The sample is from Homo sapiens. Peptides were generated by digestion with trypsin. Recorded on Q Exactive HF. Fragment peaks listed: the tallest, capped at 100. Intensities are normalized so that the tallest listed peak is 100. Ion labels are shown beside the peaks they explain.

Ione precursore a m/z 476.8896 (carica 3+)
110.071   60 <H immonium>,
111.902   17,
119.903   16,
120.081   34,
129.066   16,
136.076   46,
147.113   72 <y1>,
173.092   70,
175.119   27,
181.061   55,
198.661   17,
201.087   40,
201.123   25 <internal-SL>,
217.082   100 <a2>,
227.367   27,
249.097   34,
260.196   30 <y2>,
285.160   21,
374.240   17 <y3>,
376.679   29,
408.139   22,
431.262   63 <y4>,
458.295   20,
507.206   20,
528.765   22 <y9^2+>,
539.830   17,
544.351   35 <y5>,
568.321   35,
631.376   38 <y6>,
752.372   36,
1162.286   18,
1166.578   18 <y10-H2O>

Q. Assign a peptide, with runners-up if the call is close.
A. DEQHQC[Carbamidomethyl]SLGNLK 0.99

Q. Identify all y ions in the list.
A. y1, y2, y3, y4, y5, y6 and y9.

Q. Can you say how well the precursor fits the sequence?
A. Compared with the calculated m/z (476.8894), the error amounts to +0.4 ppm.